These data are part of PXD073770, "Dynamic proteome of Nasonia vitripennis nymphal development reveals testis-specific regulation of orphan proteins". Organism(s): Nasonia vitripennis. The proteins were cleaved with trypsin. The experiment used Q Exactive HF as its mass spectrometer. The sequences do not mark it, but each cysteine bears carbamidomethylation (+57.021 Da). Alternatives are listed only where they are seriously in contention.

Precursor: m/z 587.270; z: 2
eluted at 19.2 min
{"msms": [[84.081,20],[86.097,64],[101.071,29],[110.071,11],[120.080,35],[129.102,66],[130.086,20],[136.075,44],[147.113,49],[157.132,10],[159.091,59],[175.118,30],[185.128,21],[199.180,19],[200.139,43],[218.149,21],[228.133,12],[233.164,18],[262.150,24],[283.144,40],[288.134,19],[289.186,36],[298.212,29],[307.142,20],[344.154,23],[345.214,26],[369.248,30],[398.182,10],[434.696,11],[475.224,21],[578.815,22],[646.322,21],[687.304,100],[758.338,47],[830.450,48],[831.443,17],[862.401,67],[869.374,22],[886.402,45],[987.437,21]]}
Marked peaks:
* 175.12 = y1
* 475.22 = y4
* 687.30 = y6
* 344.15 = y6^2
* 758.34 = y7
* 886.40 = y8
* 987.44 = y9
* 288.13 = b2
* 869.37 = y8-NH3
* 434.70 = y8-H2O^2
* 398.18 = b3-H2O
* 101.07 = imm(Q)
* 159.09 = imm(W)
Suggested sequence: WTQAPDNGER
Confidence: high
Mods: none
Theoretical neutral mass: 1172.5210 Da
Bonds covered: 6 of 9
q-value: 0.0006
Observed mass: 1172.525 Da
Residues the ladder does not order: P5-D6, N7-E9